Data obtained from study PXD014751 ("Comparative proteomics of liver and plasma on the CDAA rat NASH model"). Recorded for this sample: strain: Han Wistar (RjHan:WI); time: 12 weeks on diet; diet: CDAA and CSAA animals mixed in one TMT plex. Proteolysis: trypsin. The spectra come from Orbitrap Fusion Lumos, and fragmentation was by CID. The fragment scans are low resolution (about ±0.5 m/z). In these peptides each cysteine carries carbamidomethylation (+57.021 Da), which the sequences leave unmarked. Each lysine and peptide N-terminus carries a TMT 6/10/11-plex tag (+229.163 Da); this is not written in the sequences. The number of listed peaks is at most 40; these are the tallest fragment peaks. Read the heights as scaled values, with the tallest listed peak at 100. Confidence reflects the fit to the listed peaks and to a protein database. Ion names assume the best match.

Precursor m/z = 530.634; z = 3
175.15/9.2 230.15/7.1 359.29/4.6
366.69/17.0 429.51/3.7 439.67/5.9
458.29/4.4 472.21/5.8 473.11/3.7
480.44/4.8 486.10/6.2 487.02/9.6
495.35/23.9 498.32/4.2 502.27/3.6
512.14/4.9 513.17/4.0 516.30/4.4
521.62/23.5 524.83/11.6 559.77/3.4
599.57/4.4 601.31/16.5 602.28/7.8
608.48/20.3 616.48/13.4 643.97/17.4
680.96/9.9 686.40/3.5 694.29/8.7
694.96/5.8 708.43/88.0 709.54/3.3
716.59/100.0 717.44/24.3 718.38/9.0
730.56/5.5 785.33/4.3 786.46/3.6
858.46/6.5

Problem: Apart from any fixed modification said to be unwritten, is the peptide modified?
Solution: No modification to report.

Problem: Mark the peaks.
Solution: y(1) (175.15), b(1) (359.29), y(4) 2+ (366.69), b(2) (472.21), y(6) 2+ (495.35), parent-H2O 3+ (524.83), y(7) 2+ (559.77), b(3) (601.31), b(3) iso1 (602.28), b(6) 2+ (608.48), y(8) 2+ (616.48), b(7) 2+ (643.97), b(8) 2+ (708.43), b(5) (858.46)

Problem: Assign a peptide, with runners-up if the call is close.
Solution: ELEQEKAER
Match probability: 0.99

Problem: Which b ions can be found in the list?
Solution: b1, b2, b3, b5, b6, b7 and b8.

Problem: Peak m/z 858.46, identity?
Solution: You are looking at b(5) at m/z 858.46, which corresponds to the first 5 residues (ELEQE), charge 1+.